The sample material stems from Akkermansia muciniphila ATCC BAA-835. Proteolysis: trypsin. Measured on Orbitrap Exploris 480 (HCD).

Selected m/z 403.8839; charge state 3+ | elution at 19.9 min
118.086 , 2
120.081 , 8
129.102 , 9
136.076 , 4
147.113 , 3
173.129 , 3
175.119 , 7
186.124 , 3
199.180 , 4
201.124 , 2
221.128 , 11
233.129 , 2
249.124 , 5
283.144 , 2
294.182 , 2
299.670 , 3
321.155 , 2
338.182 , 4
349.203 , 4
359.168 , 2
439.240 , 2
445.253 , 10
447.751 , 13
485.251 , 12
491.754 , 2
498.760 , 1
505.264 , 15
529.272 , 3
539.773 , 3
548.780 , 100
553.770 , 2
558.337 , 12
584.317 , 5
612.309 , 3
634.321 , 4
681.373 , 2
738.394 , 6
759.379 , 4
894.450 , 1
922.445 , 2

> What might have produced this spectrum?
  LSDRGPVFYR | 99%

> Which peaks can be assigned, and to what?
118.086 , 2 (?)
120.081 , 8 (Imm-F)
129.102 , 9 (?)
136.076 , 4 (Imm-Y)
147.113 , 3 (?)
173.129 , 3 (a2)
175.119 , 7 (y1)
186.124 , 3 (?)
199.180 , 4 (?)
201.124 , 2 (b2)
221.128 , 11 (?)
233.129 , 2 (?)
249.124 , 5 (?)
283.144 , 2 (?)
294.182 , 2 (?)
299.670 , 3 (?)
321.155 , 2 (y2-NH3)
338.182 , 4 (y2)
349.203 , 4 (?)
359.168 , 2 (int(SDR))
439.240 , 2 (y7-NH3^2)
445.253 , 10 (?)
447.751 , 13 (y7^2)
485.251 , 12 (y3)
491.754 , 2 (?)
498.760 , 1 (?)
505.264 , 15 (y8^2)
529.272 , 3 (b5)
539.773 , 3 (y9-H2O^2)
548.780 , 100 (y9^2)
553.770 , 2 (?)
558.337 , 12 (?)
584.317 , 5 (y4)
612.309 , 3 (?)
634.321 , 4 (?)
681.373 , 2 (y5)
738.394 , 6 (y6)
759.379 , 4 (?)
894.450 , 1 (?)
922.445 , 2 (?)

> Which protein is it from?
Exopolysaccharide biosynthesis polyprenyl glycosylphosphotransferase (Amuc_0968, B2UQR5), residues 289 to 298.

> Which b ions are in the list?
b2 and b5.